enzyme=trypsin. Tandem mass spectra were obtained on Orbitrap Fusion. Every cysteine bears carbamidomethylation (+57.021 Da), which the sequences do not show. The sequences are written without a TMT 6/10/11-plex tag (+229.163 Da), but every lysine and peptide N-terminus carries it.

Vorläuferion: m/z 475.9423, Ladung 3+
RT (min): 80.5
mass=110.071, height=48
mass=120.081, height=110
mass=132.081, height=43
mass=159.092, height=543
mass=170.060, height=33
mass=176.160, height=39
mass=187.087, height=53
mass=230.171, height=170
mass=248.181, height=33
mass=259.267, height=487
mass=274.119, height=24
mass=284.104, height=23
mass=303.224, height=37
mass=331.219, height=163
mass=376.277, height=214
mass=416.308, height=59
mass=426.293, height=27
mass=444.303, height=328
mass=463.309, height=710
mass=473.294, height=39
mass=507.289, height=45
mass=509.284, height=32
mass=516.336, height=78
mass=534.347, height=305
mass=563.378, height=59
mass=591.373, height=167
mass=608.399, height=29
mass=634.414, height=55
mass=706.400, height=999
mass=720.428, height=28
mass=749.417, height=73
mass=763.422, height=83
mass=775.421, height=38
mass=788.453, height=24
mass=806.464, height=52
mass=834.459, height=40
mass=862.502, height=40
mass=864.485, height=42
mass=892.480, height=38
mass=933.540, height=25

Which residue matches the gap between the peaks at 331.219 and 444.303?
The gap equals 113.084 and corresponds to leucine or isoleucine (L/I), which has a residue mass of 113.084.

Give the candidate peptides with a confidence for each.
- TLFDWASK - 99%

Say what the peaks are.
  706.400 b4
  463.309 y2
  159.092 imm. W
  444.303 b2
  534.347 y3
  376.277 y1
  230.171 tag ion
  591.373 b3
  331.219 b1
  120.081 imm. F
  516.336 y3-H2O
  416.308 a2
  563.378 a3
  864.485 a5
  892.480 b5
  303.224 a1
  720.428 y4
  426.293 b2-H2O